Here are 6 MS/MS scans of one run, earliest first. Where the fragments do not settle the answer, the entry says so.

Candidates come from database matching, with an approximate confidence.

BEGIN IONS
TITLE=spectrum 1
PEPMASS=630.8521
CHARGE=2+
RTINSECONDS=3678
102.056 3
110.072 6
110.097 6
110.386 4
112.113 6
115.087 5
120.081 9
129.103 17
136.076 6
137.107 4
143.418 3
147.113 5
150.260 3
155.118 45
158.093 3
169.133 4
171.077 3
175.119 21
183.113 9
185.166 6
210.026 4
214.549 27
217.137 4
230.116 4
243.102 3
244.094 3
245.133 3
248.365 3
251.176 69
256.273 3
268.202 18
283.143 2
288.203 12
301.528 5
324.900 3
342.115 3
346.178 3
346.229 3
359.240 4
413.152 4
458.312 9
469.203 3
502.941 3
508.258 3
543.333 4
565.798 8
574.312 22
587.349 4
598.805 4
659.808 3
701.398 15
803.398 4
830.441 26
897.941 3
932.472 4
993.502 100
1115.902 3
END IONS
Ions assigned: none made
Top hit: no confident match

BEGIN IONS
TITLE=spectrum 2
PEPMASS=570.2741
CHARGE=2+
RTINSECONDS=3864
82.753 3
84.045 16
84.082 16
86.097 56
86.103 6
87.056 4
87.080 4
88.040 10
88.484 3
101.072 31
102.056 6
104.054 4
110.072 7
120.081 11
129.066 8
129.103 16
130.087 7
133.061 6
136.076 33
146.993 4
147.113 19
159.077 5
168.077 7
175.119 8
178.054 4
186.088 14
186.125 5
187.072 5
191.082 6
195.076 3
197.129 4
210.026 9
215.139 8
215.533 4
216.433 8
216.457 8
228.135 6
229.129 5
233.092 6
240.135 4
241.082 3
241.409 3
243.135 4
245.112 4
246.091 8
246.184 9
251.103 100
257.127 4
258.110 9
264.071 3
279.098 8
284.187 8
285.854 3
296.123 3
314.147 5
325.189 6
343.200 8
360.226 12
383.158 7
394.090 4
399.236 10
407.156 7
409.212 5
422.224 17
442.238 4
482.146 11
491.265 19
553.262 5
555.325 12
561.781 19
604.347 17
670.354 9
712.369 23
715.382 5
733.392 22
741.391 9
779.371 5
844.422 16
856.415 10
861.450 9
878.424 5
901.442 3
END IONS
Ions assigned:
y1	147.113
y2	246.184
y3	360.226
y4	491.265
y5	604.347
y6	733.392
y7	861.450
b2	279.098
b3	407.156
y1-H2O	129.103
y1-NH3	130.087
y3-NH3	343.200
y6-H2O	715.382
y7-NH3	844.422
y7-H2O++	422.224
a1	88.040
a2	251.103
int(EL-CO)	215.139
int(EL)	243.135
int(MN)	246.091
int(QE)	258.110
immonium E-H2O	84.045
immonium K-NH3	84.082
immonium L/I	86.097
immonium N	87.056
immonium Q	101.072
immonium E	102.056
immonium M	104.054
immonium Y	136.076
Top hit: DYQELMNVK
Confidence in the match: 0.98
Modified residues: none; Bond coverage: 7 of 8; Protein match: Keratin, type II cytoskeletal 2 epidermal (KRT2, P35908)

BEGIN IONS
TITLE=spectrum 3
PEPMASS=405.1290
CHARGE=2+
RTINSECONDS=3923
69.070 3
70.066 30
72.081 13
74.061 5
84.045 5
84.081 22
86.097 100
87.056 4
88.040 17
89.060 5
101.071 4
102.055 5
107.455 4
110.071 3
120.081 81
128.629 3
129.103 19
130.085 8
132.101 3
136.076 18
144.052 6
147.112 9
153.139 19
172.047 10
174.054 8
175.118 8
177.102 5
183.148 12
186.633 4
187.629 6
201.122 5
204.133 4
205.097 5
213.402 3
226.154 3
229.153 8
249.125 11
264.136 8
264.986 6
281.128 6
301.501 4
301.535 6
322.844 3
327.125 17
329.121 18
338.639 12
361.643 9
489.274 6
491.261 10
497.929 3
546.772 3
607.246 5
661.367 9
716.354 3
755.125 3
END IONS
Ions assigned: none made
Top hit: no confident match

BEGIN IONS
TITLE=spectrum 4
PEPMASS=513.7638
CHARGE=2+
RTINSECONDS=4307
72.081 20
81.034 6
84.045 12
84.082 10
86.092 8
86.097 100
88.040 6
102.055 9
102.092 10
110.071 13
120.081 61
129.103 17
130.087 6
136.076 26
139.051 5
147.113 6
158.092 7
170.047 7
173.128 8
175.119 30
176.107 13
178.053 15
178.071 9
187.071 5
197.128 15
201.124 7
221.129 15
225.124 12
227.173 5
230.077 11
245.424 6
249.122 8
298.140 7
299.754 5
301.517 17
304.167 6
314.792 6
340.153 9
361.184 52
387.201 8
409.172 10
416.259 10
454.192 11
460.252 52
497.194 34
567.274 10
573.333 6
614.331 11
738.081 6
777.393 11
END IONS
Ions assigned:
y1	175.119
y2	304.167
y3	361.184
y4	460.252
y5	573.333
b2	225.124
b3	340.153
b4	454.192
b5	567.274
y1-NH3	158.092
a1	84.045
a2	197.128
int(GE)	187.071
int(DN)	230.077
immonium V	72.081
immonium L/I	86.097
immonium D	88.040
immonium E	102.055
Top hit: [-17.0265]-QLDNIVGER
Confidence in the match: 0.85
Next best: none of these - 0.15
Modified residues: cyclisation to pyroglutamate on the N-terminus; Bond coverage: 7 of 8; Protein match: Keratin, type II cytoskeletal 6B (KRT6B, P04259)

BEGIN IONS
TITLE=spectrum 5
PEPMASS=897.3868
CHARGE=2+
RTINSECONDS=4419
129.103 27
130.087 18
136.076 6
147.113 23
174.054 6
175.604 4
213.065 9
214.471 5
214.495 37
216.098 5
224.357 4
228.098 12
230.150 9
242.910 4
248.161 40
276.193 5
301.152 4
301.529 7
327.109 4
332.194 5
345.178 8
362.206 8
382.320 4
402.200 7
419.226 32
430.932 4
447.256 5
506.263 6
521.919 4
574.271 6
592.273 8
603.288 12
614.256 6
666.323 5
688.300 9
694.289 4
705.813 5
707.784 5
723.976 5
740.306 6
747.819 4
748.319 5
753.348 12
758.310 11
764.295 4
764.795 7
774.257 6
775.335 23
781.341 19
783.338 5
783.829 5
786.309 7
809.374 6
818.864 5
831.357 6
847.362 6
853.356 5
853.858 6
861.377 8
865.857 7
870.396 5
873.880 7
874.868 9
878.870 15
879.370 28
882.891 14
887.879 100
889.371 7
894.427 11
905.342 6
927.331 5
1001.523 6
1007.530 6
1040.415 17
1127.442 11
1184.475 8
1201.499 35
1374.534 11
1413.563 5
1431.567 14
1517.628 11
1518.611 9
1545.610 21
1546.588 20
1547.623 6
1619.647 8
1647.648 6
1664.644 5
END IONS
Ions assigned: none made
Top hit: unidentified

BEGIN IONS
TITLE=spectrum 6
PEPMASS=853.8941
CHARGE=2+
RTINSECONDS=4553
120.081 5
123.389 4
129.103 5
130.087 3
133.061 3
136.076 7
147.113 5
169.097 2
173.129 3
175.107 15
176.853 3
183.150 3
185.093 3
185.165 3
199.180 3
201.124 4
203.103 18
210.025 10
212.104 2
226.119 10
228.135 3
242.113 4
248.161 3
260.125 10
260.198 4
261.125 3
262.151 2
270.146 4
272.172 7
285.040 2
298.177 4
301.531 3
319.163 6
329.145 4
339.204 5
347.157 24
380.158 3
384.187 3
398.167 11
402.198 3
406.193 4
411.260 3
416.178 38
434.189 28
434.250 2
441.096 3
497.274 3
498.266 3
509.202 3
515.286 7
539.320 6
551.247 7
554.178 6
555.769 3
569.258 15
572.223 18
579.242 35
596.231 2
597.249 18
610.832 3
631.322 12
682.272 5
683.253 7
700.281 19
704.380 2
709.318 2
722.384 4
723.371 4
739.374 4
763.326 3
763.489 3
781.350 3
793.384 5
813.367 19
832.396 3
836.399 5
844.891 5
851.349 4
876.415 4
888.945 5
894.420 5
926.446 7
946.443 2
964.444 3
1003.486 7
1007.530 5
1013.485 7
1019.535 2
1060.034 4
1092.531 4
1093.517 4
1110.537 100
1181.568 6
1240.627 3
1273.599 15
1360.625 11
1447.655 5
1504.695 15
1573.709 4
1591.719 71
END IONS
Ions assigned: none made
Top hit: no confident match

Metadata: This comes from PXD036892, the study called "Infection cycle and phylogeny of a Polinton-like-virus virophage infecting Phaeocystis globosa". The study isolates and characterises a virophage (PgVV-14T) that co-infects the alga Phaeocystis globosa together with the giant virus PgV-14T. Proteomics was done on purified viral particles, a virophage-only lysate, and infected versus control cells at early, middle and late infection (4, 6 and 8 h). Viral lysates: SDS lysis, SDS-PAGE and in-gel trypsin digestion, 60 min gradient. Cells: SDS lysis, bead beating and sonication, S-Trap in-solution trypsin digestion, 120 min gradient. Nano-LC-MS/MS on Q Exactive Plus or HF, positive mode, data-dependent HCD. The sample: method: Q Exactive HF. The protease here was trypsin. Spectra were acquired by HCD fragmentation.